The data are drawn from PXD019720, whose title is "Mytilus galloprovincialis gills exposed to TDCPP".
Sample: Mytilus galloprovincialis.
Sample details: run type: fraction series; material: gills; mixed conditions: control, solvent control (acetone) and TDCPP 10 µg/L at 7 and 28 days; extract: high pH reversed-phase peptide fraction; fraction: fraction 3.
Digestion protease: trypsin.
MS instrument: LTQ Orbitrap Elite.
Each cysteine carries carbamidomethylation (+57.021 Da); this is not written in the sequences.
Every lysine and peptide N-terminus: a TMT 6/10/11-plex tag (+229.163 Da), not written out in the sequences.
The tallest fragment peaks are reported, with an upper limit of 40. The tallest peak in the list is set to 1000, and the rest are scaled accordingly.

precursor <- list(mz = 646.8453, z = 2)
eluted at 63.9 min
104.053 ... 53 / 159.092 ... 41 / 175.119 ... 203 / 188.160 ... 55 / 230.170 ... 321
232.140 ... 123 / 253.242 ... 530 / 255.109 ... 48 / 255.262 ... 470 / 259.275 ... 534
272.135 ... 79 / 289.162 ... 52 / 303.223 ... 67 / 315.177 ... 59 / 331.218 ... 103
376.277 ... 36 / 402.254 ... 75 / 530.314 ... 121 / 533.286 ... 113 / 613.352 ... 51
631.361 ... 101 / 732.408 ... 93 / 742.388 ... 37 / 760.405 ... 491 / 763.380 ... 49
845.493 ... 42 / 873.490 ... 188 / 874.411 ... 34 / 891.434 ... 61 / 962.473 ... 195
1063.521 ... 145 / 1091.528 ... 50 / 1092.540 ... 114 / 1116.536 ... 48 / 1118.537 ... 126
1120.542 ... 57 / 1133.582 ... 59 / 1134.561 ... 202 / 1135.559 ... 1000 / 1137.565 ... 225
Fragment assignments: 104.05 [imm M], 175.12 [y1], 230.17 [cleaved tag], 272.14 [y2-NH3], 289.16 [y2], 303.22 [a1], 331.22 [b1], 402.25 [b2], 530.31 [b3], 533.29 [y4], 613.35 [b4-H2O], 631.36 [b4], 732.41 [a5], 742.39 [b5-H2O], 760.41 [b5], 763.38 [y6], 845.49 [a6], 873.49 [b6], 874.41 [y7-NH3], 891.43 [y7], 962.47 [y8]
Leading candidate: TAQTELMNR
Conf.: confident, 99%
Alternative assignments: none
Mods: only the fixed ones
Chemical formula: C50[13C]4H94N15[15N]O18S
Calculated mass: 1291.6757 Da
Precursor error: +0.2 ppm
Share of listed intensity explained: 39%
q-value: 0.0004
Taxon: Mytilus galloprovincialis
Observed mass: 1291.676 Da
Order taken from the database: none